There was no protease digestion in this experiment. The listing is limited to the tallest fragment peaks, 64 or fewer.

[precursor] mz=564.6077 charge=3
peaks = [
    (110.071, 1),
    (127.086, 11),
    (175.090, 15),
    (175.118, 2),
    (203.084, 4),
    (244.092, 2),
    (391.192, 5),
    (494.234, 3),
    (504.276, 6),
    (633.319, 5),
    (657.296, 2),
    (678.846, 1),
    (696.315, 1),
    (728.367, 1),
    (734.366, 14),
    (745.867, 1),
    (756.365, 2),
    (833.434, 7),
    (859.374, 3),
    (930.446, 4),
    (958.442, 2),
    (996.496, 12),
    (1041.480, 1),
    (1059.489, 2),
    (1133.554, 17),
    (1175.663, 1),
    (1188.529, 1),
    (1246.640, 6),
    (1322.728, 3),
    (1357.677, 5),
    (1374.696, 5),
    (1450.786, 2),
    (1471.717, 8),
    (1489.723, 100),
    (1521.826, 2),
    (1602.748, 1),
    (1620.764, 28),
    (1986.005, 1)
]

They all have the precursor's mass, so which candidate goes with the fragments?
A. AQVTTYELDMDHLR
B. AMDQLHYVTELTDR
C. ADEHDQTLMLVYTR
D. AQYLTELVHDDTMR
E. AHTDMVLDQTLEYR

B - AMDQLHYVTELTDR.

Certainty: 99%
Fragment matches: 110.071 [imm(H)], 175.090 [a2], 175.118 [y1], 203.084 [b2], 244.092 [internal DQ], 391.192 [y3], 494.234 [internal DQLH], 504.276 [y4], 633.319 [y5], 678.846 [y11-H2O²⁺], 696.315 [b6], 734.366 [y6], 833.434 [y7], 859.374 [b7], 930.446 [a8], 958.442 [b8], 996.496 [y8], 1041.480 [b9-H2O], 1059.489 [b9], 1133.554 [y9], 1188.529 [b10], 1246.640 [y10], 1357.677 [y11-NH3], 1374.696 [y11], 1471.717 [y12-H2O], 1489.723 [y12], 1602.748 [y13-H2O], 1620.764 [y13]
Probably co-isolated: GNAQFFRVSLNNLRG (3+, m/z 564.97): 1175.663 [y10], 1322.728 [y11], 1450.786 [y12], 1521.826 [y13]